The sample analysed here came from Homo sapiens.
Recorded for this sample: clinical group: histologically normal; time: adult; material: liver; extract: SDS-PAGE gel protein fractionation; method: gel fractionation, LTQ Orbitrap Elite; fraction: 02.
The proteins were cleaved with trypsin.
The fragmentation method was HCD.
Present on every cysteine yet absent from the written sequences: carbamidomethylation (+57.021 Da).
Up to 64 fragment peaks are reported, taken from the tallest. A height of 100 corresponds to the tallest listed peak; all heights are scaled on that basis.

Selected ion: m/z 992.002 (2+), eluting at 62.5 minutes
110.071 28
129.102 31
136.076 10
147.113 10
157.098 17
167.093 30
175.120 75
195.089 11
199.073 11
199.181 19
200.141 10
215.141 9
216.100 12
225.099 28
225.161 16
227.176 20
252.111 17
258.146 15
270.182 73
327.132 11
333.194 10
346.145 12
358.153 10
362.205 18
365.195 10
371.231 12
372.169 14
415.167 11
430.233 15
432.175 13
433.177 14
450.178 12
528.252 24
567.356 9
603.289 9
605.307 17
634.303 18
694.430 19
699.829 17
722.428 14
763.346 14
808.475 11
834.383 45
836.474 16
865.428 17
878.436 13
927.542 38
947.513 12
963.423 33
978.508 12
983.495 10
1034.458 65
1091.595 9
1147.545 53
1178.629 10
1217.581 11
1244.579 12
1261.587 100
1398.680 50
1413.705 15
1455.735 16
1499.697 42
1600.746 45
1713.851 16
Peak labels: 175.12 = y(1), 450.18 = y(3), 634.30 = y(5), 763.35 = y(6), 834.38 = y(7), 963.42 = y(8), 1034.46 = y(9), 1147.55 = y(10), 1261.59 = y(11), 699.83 = y(12) 2+, 1499.70 = y(13), 1600.75 = y(14), 157.10 = b(2), 270.18 = b(3), 722.43 = b(7), 836.47 = b(8), 567.36 = b(6)-H2O, 129.10 = a(2), 694.43 = a(7), 808.48 = a(8), 983.50 = precursor-NH3 2+, 199.18 = internal LL-CO, 215.14 = internal LT, 227.18 = internal LL, 252.11 = internal HN, 365.20 = internal HNL, 110.07 = immonium H
Top candidate: GVLLTTHNLAEAEALCDR
P(correct): 99%
Theoretical neutral mass: 1981.9891 Da | Share of listed intensity explained: 59% | Observed mass: 1981.989 Da | Order taken from the database: G1-V2, A14-L15, C16-D17